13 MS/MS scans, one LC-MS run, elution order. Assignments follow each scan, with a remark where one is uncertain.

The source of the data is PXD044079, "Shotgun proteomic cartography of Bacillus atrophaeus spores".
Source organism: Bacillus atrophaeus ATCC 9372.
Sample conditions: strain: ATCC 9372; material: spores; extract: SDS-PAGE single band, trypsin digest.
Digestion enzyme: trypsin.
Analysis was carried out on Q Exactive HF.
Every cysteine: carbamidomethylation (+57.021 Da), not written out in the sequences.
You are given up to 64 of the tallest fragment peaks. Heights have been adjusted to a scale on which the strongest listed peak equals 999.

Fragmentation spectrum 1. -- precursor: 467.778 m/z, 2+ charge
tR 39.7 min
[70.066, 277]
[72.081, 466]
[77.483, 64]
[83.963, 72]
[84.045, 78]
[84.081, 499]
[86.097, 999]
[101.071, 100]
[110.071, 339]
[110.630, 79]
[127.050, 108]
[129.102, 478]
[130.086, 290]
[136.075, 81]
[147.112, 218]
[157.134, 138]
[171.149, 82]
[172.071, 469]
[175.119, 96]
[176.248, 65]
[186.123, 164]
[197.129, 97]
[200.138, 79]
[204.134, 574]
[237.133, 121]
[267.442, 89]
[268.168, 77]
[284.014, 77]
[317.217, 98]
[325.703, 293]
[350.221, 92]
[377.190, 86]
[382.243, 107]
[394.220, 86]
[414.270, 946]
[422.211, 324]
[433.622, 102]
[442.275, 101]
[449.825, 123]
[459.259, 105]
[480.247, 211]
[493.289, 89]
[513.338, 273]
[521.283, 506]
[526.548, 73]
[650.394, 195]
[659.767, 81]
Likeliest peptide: none found

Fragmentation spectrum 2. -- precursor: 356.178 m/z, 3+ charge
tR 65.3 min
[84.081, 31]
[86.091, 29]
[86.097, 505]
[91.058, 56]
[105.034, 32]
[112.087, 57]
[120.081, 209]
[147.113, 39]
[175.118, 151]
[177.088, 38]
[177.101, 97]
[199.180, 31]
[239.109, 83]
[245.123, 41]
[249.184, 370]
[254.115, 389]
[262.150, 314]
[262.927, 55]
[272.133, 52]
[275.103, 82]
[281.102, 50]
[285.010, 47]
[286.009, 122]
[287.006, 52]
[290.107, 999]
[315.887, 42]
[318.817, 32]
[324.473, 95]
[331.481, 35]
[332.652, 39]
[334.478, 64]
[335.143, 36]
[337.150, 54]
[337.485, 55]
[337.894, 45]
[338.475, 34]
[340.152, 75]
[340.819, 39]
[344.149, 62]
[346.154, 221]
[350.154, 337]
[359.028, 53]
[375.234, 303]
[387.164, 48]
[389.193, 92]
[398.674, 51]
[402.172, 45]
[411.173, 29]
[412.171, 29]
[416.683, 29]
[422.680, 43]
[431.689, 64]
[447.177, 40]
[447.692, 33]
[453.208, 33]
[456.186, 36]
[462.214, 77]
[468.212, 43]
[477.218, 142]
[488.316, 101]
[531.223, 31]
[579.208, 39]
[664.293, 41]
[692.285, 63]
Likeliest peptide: unknown

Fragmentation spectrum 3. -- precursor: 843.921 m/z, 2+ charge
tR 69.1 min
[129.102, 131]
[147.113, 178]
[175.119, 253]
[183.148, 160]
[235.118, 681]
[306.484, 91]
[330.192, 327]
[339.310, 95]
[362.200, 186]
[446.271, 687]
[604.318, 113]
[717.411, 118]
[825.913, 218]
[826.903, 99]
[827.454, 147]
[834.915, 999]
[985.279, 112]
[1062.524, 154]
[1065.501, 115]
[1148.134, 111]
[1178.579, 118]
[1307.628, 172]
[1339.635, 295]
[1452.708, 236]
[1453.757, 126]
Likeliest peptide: HPINYSEELLENTK (highly likely)
Source protein: Cysteine--tRNA ligase (cysS, A0ABM5M3E5)
Assignments:
834.92: parent-H2O^2
235.12: b2
330.19: b3-H2O
1339.64: y11
1452.71: y12
362.20: y3
147.11: y1
1307.63: b11-H2O
1062.52: y9
129.10: y1-H2O
717.41: y6
1178.58: b10-H2O
1065.50: b9-H2O

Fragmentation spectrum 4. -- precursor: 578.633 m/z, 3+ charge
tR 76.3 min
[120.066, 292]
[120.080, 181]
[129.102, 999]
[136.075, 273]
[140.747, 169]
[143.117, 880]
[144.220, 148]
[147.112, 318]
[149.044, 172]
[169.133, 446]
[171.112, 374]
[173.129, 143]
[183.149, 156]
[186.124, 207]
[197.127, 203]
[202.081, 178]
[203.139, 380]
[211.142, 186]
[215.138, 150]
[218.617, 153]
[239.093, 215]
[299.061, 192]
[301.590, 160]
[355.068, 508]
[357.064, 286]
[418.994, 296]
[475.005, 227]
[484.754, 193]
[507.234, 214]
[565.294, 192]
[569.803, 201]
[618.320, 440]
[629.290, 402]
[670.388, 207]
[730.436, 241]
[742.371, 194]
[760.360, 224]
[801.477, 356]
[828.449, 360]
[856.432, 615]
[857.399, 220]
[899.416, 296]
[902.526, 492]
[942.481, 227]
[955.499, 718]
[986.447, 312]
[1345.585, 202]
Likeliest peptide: GKCNGDSITALRVEIT (highly likely)
Source protein: YcgI (BATR1942_20200, A0ABM5M489)
Assignments:
902.53: y8
801.48: y7
986.45: b10-H2O
120.07: y1
730.44: y6
186.12: b2
742.37: b14-H2O^2
215.14: y2-H2O

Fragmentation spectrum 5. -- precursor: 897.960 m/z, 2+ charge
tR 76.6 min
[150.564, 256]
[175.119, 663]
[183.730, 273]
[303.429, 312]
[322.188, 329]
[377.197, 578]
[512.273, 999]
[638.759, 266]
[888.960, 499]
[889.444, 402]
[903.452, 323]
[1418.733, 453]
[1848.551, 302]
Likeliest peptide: SIQTAVGDRYVVEAMR (about even)
Assignments:
512.27: y8^2
175.12: y1
377.20: y3
888.96: parent-H2O^2
1418.73: b13
889.44: parent-NH3^2

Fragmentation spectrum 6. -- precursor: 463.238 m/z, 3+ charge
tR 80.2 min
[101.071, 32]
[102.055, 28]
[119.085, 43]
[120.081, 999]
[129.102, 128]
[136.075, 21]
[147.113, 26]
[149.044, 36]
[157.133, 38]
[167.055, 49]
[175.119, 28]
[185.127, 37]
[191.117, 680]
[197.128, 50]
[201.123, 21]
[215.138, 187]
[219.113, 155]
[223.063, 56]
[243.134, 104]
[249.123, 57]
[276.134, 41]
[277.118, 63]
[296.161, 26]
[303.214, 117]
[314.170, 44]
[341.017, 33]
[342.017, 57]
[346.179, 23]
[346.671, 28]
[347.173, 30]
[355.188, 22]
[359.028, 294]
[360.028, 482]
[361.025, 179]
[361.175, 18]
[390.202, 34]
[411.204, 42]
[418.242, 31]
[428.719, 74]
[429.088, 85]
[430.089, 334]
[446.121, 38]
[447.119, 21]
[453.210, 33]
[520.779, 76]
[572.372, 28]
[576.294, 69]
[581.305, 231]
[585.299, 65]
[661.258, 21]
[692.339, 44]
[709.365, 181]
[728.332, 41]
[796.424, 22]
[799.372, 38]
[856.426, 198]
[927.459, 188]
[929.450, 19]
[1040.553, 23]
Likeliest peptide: AFELAFQYDRK (almost certain)
Source protein: D-alanine--D-alanine ligase (ddl, A0ABM5M4P5)
Assignments:
120.08: Imm-F
191.12: a2
581.31: y4
856.43: y6
927.46: y7
215.14: EL-CO internal
709.37: y5
219.11: b2
129.10: y1-H2O
303.21: y2
243.13: EL internal
520.78: y8^2
428.72: y6^2
576.29: y9-H2O^2
585.30: y9^2
277.12: FE internal
249.12: FE-CO internal
314.17: ELA internal
692.34: y5-NH3
276.13: FQ internal
157.13: LA-CO internal
185.13: LA internal
390.20: FEL internal
101.07: Imm-Q
418.24: y3
347.17: AFQ internal
346.67: y5-NH3^2
102.06: Imm-E
147.11: y1
296.16: ELA-H2O internal
346.18: y5-H2O^2
1040.55: y8
355.19: y5^2
136.08: Imm-Y

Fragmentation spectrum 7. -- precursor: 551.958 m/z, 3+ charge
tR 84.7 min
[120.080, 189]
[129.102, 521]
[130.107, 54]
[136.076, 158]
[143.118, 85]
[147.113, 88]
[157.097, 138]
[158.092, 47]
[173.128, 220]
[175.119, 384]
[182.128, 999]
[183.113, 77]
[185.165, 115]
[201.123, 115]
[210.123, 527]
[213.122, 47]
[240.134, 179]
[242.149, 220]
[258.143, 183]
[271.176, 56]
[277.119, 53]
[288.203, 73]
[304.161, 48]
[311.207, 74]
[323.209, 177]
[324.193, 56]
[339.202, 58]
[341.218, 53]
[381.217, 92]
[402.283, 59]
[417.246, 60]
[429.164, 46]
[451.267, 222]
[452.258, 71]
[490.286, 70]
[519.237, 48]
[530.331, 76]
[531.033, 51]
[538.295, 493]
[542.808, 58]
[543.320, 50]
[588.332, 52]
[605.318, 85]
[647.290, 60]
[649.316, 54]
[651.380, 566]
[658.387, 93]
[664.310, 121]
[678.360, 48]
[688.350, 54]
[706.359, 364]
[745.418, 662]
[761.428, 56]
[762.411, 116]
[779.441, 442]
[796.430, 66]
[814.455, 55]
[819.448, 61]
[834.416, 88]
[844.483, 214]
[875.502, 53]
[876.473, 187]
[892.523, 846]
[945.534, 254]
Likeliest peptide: unknown
Some peaks fit a peptide that may have been co-isolated: GVTVSQLLER [z=2] - b2 157.10, y1 175.12, b3 258.14, y2 304.16, y3 417.25, y4 530.33, y5 658.39, y6 745.42, y7 844.48, y8 945.53

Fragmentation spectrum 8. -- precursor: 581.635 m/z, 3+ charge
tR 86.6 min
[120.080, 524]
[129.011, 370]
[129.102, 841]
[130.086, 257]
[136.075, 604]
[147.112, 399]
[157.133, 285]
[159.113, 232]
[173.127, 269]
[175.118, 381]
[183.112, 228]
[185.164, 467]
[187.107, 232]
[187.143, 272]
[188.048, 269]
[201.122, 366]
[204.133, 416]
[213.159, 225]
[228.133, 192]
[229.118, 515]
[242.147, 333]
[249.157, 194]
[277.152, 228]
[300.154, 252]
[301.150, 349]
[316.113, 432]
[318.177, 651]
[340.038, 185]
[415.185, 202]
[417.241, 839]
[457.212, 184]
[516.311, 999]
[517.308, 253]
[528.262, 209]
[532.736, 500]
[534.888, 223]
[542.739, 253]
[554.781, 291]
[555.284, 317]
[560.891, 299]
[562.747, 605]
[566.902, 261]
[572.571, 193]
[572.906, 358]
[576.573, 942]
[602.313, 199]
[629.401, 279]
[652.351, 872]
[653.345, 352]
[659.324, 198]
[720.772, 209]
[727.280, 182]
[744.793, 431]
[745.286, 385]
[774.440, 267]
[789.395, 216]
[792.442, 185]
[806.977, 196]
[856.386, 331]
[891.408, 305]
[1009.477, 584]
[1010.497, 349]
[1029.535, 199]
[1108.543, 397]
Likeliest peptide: LDAEVSVDGNNLVVNGK (almost certain)
Source protein: Glyceraldehyde-3-phosphate dehydrogenase (BATR1942_14955, A0ABM5M1G9)
Assignments:
516.31: y5
129.10: y1-H2O
417.24: y4
318.18: y3
229.12: b2
316.11: DAE internal
204.13: y2
147.11: y1
201.12: a2
301.15: y3-NH3
629.40: y6
130.09: y1-NH3
300.15: b3
187.11: y2-NH3
528.26: b5
1029.54: y10

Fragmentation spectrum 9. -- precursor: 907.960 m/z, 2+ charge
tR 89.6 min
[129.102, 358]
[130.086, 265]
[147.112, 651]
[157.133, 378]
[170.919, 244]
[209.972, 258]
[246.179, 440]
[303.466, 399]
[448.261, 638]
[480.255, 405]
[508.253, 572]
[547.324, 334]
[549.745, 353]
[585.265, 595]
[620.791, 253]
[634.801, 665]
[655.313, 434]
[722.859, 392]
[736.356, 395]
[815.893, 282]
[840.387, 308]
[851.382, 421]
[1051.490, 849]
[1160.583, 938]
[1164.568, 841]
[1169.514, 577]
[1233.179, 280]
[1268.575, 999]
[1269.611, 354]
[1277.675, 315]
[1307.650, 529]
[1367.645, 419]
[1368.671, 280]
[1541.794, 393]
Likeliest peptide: AIADHFGQEEAVVMAVK (almost certain)
Source protein: beta-N-acetylhexosaminidase (BATR1942_19470, A0ABM5M3L6)
Assignments:
1268.58: b12
1160.58: y11
634.80: b12^2
147.11: y1
448.26: y4
585.27: b11^2
1169.51: b11
508.25: b5
1307.65: y12
246.18: y2
655.31: b6
1367.65: b13
480.26: a5
722.86: y13^2
157.13: a2
129.10: y1-H2O
549.75: b10^2
547.32: y5
840.39: b8
815.89: y15^2
130.09: y1-NH3

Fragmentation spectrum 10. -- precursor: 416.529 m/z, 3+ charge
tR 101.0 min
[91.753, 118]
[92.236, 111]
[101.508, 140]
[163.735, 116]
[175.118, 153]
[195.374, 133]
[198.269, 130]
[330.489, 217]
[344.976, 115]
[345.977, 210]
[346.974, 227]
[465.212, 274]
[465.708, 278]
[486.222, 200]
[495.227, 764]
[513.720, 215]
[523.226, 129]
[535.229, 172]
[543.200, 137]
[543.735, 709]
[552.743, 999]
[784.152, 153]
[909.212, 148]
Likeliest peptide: no reliable match

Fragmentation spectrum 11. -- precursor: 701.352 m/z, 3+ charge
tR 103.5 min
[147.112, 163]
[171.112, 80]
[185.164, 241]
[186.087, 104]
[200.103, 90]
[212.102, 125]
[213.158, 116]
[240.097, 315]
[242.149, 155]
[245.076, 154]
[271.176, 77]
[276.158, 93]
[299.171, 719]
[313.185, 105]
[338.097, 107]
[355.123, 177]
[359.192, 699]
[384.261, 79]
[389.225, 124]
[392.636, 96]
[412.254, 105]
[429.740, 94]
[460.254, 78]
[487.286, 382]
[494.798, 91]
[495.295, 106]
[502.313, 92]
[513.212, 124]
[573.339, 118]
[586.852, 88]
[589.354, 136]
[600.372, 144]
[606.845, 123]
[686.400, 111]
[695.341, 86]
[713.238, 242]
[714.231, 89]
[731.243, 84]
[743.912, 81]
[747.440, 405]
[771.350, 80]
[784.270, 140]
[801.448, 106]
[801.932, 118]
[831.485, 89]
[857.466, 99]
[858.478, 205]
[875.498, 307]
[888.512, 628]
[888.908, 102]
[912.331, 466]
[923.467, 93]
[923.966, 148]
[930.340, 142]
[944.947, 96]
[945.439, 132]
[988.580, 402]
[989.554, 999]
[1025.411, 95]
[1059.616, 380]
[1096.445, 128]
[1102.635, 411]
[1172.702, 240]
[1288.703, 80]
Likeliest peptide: QQDEDDAQLALQFIKPDK (almost certain)
Source protein: NH(3)-dependent NAD(+) synthetase (nadE, A0ABN3ZMI8)
Assignments:
359.19: y3
912.33: b8-H2O
747.44: y6
988.58: y8
487.29: y4
1059.62: y9
240.10: b2-NH3
875.50: y7
713.24: b6-H2O
1172.70: y10
858.48: y7-NH3
355.12: b3-NH3
147.11: y1
242.15: QL internal
245.08: DE internal
923.97: y16^2+i
600.37: y5
930.34: b8
784.27: b7-H2O
1096.45: b10-H2O
686.40: y12^2
495.30: y8^2+i
313.19: AQL internal
1025.41: b9-H2O
429.74: y7-NH3^2
923.47: y16^2
494.80: y8^2
200.10: AQ internal
586.85: y10^2
695.34: parent-H2O^3
731.24: b6
743.91: y13^2
460.25: ALQF internal
Probable co-eluting peptide: LGQLTGELSLIEK [z=2] - b2 171.11, b3 299.17, b4 412.25, y5 589.35, y7 831.49, y9 989.55, y10 1102.64

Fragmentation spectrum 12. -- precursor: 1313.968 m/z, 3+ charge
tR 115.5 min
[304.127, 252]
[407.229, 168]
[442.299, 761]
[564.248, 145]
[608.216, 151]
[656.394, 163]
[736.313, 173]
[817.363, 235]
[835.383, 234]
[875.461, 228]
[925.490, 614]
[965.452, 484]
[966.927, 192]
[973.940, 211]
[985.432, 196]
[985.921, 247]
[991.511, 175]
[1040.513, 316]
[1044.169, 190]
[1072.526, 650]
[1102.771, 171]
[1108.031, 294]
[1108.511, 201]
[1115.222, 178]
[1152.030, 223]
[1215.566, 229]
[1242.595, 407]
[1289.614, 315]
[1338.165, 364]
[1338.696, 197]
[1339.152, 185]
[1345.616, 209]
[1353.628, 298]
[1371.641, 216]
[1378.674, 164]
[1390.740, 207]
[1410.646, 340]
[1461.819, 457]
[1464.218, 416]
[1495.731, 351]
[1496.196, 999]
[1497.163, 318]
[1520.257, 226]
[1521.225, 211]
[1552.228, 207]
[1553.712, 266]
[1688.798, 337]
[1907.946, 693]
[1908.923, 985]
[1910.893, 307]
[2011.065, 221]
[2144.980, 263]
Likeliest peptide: unknown

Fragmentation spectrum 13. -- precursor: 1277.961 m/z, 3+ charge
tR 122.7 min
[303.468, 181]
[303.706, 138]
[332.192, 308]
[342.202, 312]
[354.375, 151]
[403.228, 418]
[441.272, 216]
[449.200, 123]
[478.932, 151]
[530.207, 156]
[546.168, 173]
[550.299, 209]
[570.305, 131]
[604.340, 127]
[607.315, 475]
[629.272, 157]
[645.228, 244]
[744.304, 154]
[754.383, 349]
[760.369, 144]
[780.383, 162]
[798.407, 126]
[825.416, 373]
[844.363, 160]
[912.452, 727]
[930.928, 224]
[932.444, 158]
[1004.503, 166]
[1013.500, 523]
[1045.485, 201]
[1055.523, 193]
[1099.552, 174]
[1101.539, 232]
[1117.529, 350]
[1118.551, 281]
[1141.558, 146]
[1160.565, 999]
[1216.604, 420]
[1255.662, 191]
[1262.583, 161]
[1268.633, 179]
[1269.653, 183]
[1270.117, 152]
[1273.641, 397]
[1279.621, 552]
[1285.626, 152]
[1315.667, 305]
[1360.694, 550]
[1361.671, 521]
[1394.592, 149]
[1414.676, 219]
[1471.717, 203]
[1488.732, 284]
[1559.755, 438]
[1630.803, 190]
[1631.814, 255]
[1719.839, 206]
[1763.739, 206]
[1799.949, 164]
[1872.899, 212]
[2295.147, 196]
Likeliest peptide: VIAEM(ox)GGKDTVVVDEDADVELAAQSIFTSAFGFAGQK (highly likely)
Source protein: 1-pyrroline-5-carboxylate dehydrogenase (rocA, A0ABM5M4L2)
Assignments:
1160.57: y11
912.45: y9
1360.69: y13
1013.50: y10
607.32: y6
1559.76: b15
1216.60: b12
403.23: y4
1273.64: y12
825.42: y8
1117.53: b11
754.38: y7
342.20: VEL internal
332.19: y3
1315.67: b13
1488.73: y14
1631.81: y16+i
1101.54: b21^2
930.93: b18^2
550.30: y5
1471.72: y14-NH3
1255.66: y12-H2O
1630.80: y16
1099.55: b11-H2O
780.38: b15^2